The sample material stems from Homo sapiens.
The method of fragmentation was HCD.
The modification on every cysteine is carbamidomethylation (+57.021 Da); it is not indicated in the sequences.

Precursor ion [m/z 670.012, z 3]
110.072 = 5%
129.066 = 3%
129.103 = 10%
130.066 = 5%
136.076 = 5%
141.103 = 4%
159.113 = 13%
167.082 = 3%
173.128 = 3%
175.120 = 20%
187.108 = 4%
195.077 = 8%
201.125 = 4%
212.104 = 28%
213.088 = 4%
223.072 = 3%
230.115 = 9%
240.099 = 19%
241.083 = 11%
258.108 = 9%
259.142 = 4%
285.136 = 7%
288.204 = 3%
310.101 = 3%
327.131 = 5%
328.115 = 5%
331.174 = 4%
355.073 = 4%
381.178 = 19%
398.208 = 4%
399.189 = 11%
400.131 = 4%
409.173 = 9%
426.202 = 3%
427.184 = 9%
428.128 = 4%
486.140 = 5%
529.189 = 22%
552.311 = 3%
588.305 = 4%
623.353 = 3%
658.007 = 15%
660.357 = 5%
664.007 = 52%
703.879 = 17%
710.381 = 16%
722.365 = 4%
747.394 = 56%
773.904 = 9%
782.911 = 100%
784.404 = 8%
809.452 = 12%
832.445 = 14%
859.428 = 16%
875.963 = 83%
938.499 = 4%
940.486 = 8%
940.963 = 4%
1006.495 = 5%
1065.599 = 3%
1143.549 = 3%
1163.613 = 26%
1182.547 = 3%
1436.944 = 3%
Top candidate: QESVASSRPQEVSAYLTR - 99%
Modified residues: none; Bond coverage: 14 of 17; From protein: Armadillo repeat-containing protein 6 (ARMC6, Q6NXE6); Taxon: Homo sapiens; Order taken from the database: P9-Q10, Y15-T17
Peak annotations:
110.072 = 5% = n/a
129.066 = 3% = n/a
129.103 = 10% = n/a
130.066 = 5% = n/a
136.076 = 5% = imm(Y)
141.103 = 4% = n/a
159.113 = 13% = internal SV-CO
167.082 = 3% = n/a
173.128 = 3% = n/a
175.120 = 20% = y1
187.108 = 4% = internal SV
195.077 = 8% = n/a
201.125 = 4% = n/a
212.104 = 28% = n/a
213.088 = 4% = n/a
223.072 = 3% = n/a
230.115 = 9% = a2
240.099 = 19% = b2-H2O
241.083 = 11% = b2-NH3
258.108 = 9% = b2
259.142 = 4% = y2-NH3
285.136 = 7% = n/a
288.204 = 3% = n/a
310.101 = 3% = n/a
327.131 = 5% = b3-H2O
328.115 = 5% = b3-NH3
331.174 = 4% = internal SSR
355.073 = 4% = n/a
381.178 = 19% = n/a
398.208 = 4% = n/a
399.189 = 11% = n/a
400.131 = 4% = n/a
409.173 = 9% = n/a
426.202 = 3% = b4-H2O
427.184 = 9% = b4-NH3
428.128 = 4% = n/a
486.140 = 5% = n/a
529.189 = 22% = n/a
552.311 = 3% = y4
588.305 = 4% = n/a
623.353 = 3% = y5
658.007 = 15% = n/a
660.357 = 5% = y11(2+)
664.007 = 52% = p-H2O(3+)
703.879 = 17% = y12(2+)
710.381 = 16% = y6
722.365 = 4% = n/a
747.394 = 56% = y13(2+)
773.904 = 9% = y14-H2O(2+)
782.911 = 100% = y14(2+)
784.404 = 8% = n/a
809.452 = 12% = y7
832.445 = 14% = y15(2+)
859.428 = 16% = n/a
875.963 = 83% = y16(2+)
938.499 = 4% = y8
940.486 = 8% = y17(2+)
940.963 = 4% = n/a
1006.495 = 5% = n/a
1065.599 = 3% = n/a
1143.549 = 3% = n/a
1163.613 = 26% = y10
1182.547 = 3% = b11-NH3
1436.944 = 3% = n/a